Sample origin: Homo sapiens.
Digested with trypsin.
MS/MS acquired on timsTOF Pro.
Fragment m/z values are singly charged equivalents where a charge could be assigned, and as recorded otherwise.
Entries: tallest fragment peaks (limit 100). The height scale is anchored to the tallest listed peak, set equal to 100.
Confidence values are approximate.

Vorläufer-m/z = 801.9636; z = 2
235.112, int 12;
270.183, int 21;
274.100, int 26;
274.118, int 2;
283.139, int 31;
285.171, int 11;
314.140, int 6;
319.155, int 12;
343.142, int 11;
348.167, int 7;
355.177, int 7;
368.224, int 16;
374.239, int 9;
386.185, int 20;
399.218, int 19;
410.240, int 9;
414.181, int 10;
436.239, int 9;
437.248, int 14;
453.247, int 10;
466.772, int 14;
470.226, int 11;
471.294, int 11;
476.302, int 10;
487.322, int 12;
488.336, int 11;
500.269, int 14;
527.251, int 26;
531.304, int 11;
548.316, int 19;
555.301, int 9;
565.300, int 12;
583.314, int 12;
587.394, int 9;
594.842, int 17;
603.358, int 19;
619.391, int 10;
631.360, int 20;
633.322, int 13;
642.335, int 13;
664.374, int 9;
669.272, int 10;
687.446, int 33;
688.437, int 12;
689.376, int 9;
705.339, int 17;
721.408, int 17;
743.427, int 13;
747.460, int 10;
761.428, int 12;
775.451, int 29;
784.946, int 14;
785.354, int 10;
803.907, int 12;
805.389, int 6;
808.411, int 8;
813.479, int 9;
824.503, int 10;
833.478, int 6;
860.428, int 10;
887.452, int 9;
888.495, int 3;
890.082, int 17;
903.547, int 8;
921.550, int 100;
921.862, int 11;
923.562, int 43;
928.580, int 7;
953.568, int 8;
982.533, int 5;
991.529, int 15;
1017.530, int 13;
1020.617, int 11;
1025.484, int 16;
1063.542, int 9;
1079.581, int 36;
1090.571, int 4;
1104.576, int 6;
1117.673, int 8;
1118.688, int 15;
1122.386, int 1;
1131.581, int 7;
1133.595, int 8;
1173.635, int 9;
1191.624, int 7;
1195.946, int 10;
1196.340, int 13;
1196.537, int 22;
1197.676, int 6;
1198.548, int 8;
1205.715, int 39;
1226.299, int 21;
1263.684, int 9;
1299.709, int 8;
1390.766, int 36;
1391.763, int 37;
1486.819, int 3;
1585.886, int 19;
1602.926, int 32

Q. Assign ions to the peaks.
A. 374.239 is y3, 487.322 is y4, 687.446 is y6, 824.503 is y7, 921.550 is y8, 1020.617 is y9, 1117.673 is y10, 1390.766 is y13, 270.183 is b3, 399.218 is b4, 583.314 is b6, 1017.530 is b10, 903.547 is y8-H2O, 1486.819 is y14-NH3, 743.427 is y14-H2O^2+, 565.300 is b6-H2O, 664.374 is b7-H2O, 761.428 is b8-H2O, 500.269 is b10-H2O^2+, 1602.926 is precursor, 548.316 is internal PHTVL, 631.360 is internal PVPHTV, 1391.763 is y13 isotope

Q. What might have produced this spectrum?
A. VLGESPVPHTVLNLK
Confidence in the match: 99%
Alternative assignments: none close

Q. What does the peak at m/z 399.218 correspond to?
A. Peak at m/z 399.218, assigned b4: the first 4 residues (VLGE), charge 1+.

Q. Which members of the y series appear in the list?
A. y3, y4, y6, y7, y8, y9, y10 and y13.